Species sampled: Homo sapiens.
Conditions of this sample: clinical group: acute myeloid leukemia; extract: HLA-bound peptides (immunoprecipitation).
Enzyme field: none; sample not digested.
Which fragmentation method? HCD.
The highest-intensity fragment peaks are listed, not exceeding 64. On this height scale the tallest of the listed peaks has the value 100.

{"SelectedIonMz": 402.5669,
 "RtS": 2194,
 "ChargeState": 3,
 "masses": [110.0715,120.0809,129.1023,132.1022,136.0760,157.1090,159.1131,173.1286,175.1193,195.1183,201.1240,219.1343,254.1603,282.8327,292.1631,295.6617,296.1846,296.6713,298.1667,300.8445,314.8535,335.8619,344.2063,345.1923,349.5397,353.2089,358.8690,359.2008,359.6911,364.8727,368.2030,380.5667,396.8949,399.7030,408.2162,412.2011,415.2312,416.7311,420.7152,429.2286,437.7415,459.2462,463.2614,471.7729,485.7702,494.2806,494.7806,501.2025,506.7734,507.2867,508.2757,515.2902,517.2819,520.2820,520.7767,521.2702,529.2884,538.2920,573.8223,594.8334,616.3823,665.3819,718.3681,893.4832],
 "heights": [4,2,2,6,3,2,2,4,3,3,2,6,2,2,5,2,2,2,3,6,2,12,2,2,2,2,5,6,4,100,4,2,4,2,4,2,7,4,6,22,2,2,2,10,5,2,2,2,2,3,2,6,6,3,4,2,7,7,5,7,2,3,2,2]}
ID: RRYNQRISL 99%
Modified residues: none; Formula: C51H88N20O14; Explained intensity: 23%; Bond coverage: 6 of 8; Measured neutral mass: 1204.679 Da; Order not fixed by the main ion series: Y3-N4
Peaks accounted for: 132.1022 y1, 219.1343 y2, 616.3823 y5, 893.4832 y7, 157.1090 b2++, 295.6617 b4++, 718.3681 b5, 359.6911 b5++, 437.7415 b6++, 494.2806 b7++, 201.1240 y2-H2O, 296.1846 b2-NH3, 459.2462 b3-NH3, 429.2286 b6-NH3++, 485.7702 b7-NH3++, 529.2884 b8-NH3++, 396.8949 precursor-NH3+++, 136.0760 imm(Y), 494.7806 b7++ M+1